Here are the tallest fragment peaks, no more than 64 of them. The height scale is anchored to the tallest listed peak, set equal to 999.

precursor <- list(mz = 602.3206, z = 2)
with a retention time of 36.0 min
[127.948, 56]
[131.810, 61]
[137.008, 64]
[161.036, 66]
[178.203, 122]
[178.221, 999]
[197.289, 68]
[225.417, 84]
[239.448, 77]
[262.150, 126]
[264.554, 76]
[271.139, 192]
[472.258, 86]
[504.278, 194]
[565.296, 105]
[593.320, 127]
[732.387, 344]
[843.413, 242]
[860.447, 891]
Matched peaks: y2 +SR at 262.15; y4 +EI at 504.28; y6 +EV at 732.39; y7 +Q at 860.45; y7-NH3 at 843.41; precursor-H2O^2+ at 593.32
Call: TK[GG]QEVEISR
Chance of being right: 0.99
Elemental formula: C49H86N16O19
Monoisotopic mass: 1202.6255 Da
Precursor error: +0.9 ppm
Explained intensity: 48%
Cleavages seen: 4 of 8
Taxon: Homo sapiens
Measured neutral mass: 1202.627 Da
Order not fixed by the main ion series: T1-K2, E4-V5, E6-I7, S8-R9

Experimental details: Sampled organism(s): Homo sapiens. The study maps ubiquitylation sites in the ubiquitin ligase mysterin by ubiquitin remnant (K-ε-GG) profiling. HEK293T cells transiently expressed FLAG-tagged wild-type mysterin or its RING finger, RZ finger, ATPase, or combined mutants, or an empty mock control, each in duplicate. The sample: strain: HEK293T; material: cells; genotype: mysterin RING finger mutant (H4014N) overexpression; extract: K-ε-GG ubiquitin remnant peptide enrichment. Proteins were cut into peptides with trypsin. Measured on Orbitrap Fusion Lumos (HCD).